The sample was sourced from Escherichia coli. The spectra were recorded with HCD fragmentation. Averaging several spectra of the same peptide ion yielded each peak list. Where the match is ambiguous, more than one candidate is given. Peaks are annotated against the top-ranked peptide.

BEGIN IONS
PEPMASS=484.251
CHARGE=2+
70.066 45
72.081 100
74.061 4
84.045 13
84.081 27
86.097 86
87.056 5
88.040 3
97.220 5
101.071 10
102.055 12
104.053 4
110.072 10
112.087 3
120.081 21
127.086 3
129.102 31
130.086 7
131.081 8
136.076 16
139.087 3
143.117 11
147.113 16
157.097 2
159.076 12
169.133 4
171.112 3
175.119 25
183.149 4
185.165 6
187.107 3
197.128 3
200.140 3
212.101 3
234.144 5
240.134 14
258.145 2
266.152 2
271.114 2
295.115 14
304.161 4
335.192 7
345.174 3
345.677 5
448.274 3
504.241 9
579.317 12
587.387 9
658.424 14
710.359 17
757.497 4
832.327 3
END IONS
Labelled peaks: 147.113 -> y1 +K, 234.144 -> y2 +S, 335.192 -> y3 +T, 448.274 -> y4 +L, 579.317 -> y5 +M, 710.359 -> y6 +M, 159.076 -> b2 +AS, 258.145 -> b3 +V, 129.102 -> y1-H2O, 130.086 -> y1-NH3, 240.134 -> b3-H2O, 131.081 -> a2, 187.107 -> int. SV, 72.081 -> immonium V, 74.061 -> immonium T, 84.081 -> immonium K-NH3, 86.097 -> immonium L/I, 104.053 -> immonium M
Candidate: ASVMMLTSK
Estimated probability: 99%
Theoretical neutral mass: 966.4878 Da; Explained intensity: 56%; Organism: Escherichia coli; Residues whose order the peaks leave open: A1-S2